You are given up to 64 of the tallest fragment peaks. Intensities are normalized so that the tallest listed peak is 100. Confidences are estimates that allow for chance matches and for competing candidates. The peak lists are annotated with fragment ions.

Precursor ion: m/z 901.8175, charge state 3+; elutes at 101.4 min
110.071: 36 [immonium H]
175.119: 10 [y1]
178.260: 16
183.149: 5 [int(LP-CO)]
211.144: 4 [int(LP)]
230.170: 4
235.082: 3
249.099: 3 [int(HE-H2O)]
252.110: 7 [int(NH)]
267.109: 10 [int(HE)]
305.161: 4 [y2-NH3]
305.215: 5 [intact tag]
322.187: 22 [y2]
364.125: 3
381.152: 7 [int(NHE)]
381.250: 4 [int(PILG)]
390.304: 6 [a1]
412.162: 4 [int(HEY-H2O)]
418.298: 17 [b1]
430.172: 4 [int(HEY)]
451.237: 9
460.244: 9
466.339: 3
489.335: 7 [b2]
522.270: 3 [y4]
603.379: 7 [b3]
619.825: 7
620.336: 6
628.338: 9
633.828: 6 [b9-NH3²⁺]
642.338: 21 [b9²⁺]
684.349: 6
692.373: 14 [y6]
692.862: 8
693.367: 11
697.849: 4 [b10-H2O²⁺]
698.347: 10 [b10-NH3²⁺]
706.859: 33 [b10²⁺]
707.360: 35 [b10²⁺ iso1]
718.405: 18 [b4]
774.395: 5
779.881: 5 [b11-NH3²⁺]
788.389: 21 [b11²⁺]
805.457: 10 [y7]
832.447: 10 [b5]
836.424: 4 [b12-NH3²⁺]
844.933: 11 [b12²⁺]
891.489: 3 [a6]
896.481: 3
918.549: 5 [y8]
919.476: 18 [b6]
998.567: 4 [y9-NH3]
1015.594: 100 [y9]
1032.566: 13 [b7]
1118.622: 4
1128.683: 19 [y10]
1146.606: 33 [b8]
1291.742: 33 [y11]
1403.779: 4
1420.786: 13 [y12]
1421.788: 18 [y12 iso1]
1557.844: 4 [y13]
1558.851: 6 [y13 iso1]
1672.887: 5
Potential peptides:
  (+304.21)-IANDNSLNHEYLPILGLAEFR (99%)
PTMs: a TMTpro tag on the N-terminus
Formula: C116[13C]7H192N30[15N]2O36
Theoretical neutral mass: 2702.4353 Da
Residues the ladder does not order: G16-L17, A18-E19

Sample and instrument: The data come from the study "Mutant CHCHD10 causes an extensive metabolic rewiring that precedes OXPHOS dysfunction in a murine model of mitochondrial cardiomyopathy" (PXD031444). The analysed material came from Mus musculus. Experimental condition: material: heart. Protein cleavage by trypsin. Setup: Orbitrap Fusion Lumos, HCD.